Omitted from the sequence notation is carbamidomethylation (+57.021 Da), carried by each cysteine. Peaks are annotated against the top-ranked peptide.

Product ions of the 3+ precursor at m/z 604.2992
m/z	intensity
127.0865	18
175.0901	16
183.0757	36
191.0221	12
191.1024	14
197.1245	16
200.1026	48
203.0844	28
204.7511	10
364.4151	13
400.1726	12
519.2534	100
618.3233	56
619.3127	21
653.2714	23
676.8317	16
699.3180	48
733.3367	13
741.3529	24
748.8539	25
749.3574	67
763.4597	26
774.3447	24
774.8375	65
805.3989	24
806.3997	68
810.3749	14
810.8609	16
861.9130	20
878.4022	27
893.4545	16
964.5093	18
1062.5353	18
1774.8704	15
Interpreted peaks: 183.0757 is b2-NH3; 200.1026 is b2; 519.2534 is y5; 618.3233 is y6; 676.8317 is y12-H2O++; 741.3529 is y13-NH3++; 749.3574 is y7; 806.3997 is y14++; 810.3749 is b15-NH3++; 861.9130 is y15-NH3++; 878.4022 is y8; 1062.5353 is b9
Peptide: AQLQQHNLEMVGEGTR
Confidence: 90%
Modifications: none | Molecular formula: C74H123N25O26S | Theoretical neutral mass: 1809.8792 Da | Precursor error: -1.9 ppm | Explained intensity: 51% | Bonds covered: 5 of 15

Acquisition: Derived from Homo sapiens. Sample details: strain: HAP1; material: cells; genotype: ADO knockout, transfected with JUNB-FLAG plasmid; health: chronic myelogenous leukemia derived cell line; treatment: non-targeting control siRNA; dose: 25 nM siRNA; medium: IMDM; extract: JUNB-FLAG immunoprecipitation (Flag-Trap), Arg-C digest. Instrument and fragmentation method: Orbitrap Eclipse, HCD.